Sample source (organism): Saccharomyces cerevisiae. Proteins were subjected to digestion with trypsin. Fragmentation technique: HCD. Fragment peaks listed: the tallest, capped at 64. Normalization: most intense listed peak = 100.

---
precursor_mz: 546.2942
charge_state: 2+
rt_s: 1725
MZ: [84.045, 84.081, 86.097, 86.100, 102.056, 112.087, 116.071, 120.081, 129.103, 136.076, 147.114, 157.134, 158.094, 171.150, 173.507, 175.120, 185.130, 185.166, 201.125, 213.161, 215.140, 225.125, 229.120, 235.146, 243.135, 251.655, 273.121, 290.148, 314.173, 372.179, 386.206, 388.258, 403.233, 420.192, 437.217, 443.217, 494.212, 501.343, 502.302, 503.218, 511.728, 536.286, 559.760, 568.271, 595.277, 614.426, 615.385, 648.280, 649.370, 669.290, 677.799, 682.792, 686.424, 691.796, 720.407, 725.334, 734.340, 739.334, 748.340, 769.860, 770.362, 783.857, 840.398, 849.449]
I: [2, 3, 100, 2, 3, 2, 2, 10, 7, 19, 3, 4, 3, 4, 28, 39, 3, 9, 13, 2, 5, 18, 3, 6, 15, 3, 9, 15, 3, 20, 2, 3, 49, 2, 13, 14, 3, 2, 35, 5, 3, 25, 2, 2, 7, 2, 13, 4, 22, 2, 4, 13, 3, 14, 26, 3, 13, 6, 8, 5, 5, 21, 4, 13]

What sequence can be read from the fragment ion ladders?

Converting the precursor at m/z 546.2942 (2+) to neutral mass gives 1090.574 Da.

Reading the y ions from the C-terminus, with water plus a proton (19.018) as the start:
y1 175.120: +156.102 = R
y2 290.148: +115.028 = D
y3 437.217: +147.069 = F
y4 536.286: +99.069 = V
y5 649.370: +113.084 = L/I
y6 720.407: +71.037 = A
y7 849.449: +129.042 = E
Step from the last y ion to MH+: 242.13 = perhaps E + L/I, or K + N (order unknown)

b ladder, starting at 1.007 for a proton, read from the N-terminus:
b2 243.135: +242.128 = perhaps E + L/I, or K + N (order unknown)
b3 372.179: +129.044 = E
b4 443.217: +71.038 = A

These singly charged ions give only part of the sequence: (242.128 Da)EALVFDR. L = Leu or Ile.

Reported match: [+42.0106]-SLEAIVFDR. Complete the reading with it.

- [+42.0106]-SL: calculated 242.127, observed 242.128
Total: 1090.566 Da calculated, 1090.574 Da from the precursor.

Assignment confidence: 99%
Marked peaks:
- 175.120: y1 +R
- 290.148: y2 +D
- 437.217: y3 +F
- 536.286: y4 +V
- 649.370: y5 +I
- 720.407: y6 +A
- 849.449: y7 +E
- 243.135: b2 +[+42.0106]-SL
- 372.179: b3 +E
- 443.217: b4 +A
- 158.094: y1-NH3
- 273.121: y2-NH3
- 420.192: y3-NH3
- 225.125: b2-H2O
- 102.056: a1
- 215.140: a2
- 157.134: int. AI-CO
- 185.130: int. AI
- 185.166: int. IV-CO
- 213.161: int. IV
- 314.173: int. LEA
- 84.045: imm E-H2O
- 86.097: imm L/I
- 112.087: imm R-NH3
- 120.081: imm F